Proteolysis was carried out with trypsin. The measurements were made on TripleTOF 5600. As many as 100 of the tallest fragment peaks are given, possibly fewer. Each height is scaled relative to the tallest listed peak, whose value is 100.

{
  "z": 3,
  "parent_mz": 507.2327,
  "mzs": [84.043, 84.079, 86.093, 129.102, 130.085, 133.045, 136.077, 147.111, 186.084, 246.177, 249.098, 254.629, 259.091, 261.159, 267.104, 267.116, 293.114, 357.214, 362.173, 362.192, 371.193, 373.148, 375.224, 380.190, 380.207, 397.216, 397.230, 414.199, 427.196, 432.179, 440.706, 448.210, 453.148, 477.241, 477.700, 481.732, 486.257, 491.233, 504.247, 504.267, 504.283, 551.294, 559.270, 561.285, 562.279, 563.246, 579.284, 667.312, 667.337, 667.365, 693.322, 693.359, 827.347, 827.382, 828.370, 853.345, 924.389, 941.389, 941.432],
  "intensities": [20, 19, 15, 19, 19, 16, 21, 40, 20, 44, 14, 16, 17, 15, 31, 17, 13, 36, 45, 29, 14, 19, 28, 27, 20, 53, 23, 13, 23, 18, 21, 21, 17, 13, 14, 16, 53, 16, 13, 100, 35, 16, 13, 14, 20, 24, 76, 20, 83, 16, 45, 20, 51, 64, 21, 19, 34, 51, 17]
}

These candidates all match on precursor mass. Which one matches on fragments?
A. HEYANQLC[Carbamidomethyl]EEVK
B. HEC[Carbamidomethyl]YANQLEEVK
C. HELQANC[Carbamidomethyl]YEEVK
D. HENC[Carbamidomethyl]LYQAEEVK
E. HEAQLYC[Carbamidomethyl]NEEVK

Which one? C, HELQANC[Carbamidomethyl]YEEVK.

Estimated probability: 0.99
Peak identities:
- 147.111: y1 +K
- 246.177: y2 +V
- 375.224: y3 +E
- 504.267: y4 +E
- 667.337: y5 +Y
- 827.347: y6 +C[Carbamidomethyl]
- 941.389: y7 +N
- 267.104: b2 +HE
- 380.190: b3 +L
- 254.629: b4++ +Q
- 579.284: b5 +A
- 693.322: b6 +N
- 853.345: b7 +C[Carbamidomethyl]
- 129.102: y1-H2O
- 130.085: y1-NH3
- 357.214: y3-H2O
- 486.257: y4-H2O
- 924.389: y7-NH3
- 249.098: b2-H2O
- 362.173: b3-H2O
- 491.233: b4-NH3
- 561.285: b5-H2O
- 186.084: AN internal
- 259.091: EE internal
- 84.043: imm E-H2O
- 84.079: imm K-NH3
- 86.093: imm L/I
- 136.077: imm Y